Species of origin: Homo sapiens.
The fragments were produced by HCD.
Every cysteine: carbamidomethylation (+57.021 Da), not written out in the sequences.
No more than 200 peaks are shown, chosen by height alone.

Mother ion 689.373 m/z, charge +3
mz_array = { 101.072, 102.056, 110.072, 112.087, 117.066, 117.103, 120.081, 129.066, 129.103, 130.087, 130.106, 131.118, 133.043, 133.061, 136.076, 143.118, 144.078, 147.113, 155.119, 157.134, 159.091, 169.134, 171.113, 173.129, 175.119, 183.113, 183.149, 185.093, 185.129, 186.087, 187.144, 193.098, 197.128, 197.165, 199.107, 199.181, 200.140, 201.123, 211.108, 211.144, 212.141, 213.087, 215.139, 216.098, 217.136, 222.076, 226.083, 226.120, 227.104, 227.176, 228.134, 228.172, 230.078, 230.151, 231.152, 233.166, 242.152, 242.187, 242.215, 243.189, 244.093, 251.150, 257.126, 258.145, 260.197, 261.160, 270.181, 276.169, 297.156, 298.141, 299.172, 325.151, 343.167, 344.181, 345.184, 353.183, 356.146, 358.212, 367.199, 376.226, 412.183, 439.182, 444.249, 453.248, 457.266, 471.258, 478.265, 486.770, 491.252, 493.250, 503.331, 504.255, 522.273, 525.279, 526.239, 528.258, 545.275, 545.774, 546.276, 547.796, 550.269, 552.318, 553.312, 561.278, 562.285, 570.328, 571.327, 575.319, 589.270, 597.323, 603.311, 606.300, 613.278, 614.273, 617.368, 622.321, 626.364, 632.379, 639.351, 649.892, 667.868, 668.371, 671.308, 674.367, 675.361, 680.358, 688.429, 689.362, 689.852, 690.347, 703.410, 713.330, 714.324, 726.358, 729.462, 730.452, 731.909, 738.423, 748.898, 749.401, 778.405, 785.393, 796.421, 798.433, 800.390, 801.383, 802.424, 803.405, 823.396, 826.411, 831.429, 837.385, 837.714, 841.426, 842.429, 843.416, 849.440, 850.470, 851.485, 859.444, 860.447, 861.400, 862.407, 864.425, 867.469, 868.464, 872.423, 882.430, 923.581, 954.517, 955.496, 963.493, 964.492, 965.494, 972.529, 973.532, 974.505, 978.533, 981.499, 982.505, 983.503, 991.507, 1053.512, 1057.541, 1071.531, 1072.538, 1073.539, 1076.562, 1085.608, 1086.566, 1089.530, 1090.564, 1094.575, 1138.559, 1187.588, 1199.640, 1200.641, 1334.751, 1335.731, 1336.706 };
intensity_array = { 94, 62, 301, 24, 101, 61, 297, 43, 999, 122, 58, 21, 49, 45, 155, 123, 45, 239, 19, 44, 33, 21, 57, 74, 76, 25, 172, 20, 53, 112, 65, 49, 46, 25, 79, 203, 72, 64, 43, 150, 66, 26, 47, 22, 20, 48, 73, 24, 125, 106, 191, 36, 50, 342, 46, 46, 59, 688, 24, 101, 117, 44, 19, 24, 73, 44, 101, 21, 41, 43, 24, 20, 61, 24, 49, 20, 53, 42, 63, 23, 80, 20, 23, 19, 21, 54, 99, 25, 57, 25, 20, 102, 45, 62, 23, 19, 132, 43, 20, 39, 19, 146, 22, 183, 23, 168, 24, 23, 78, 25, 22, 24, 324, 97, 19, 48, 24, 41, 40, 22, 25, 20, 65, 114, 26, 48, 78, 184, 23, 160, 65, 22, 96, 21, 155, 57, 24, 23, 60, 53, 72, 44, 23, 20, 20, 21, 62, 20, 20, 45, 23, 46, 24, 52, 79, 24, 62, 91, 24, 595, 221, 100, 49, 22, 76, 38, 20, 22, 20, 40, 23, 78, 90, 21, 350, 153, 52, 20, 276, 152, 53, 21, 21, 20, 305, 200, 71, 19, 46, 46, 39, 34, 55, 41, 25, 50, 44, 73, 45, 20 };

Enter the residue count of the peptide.
19 residues in total.

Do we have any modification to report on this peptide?
Negative.

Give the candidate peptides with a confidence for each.
ENVKVPEANILGQIGHGYK
Certainty: confident, 99%

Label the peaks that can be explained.
101.072 imm(Q); 102.056 a1; 110.072 imm(H); 129.103 y1-18; 130.087 y1-17; 130.106 y1-18 M+1; 136.076 imm(Y); 147.113 y1; 216.098 a2; 226.083 b2-18; 244.093 b2; 298.141 int. PEA; 299.172 int. ANI; 325.151 b3-18; 343.167 b3; 367.199 y3; 412.183 int. PEAN; 453.248 b4-18; 471.258 b4; 486.770 y9^2; 491.252 b9^2; 504.255 y4; 547.796 b10^2; 552.318 b5-18; 561.278 y5; 562.285 y5 M+1; 570.328 b5; 571.327 b5 M+1; 575.319 y16^3; 674.367 y6; 748.898 y14^2; 749.401 y14^2 M+1; 778.405 b7-18; 785.393 y7-17; 796.421 b7; 798.433 y15^2; 802.424 y7; 842.429 y8-17; 849.440 b8-18; 850.470 b16^2; 859.444 y8; 860.447 y8 M+1; 867.469 b8; 955.496 y9-17; 963.493 b9-18; 964.492 b9-17; 965.494 b9-17 M+1; 972.529 y9; 973.532 y9 M+1; 981.499 b9; 982.505 b9 M+1; 983.503 b9 M+2; 1076.562 b10-18; 1085.608 y10; 1094.575 b10; 1199.640 y11; 1200.641 y11 M+1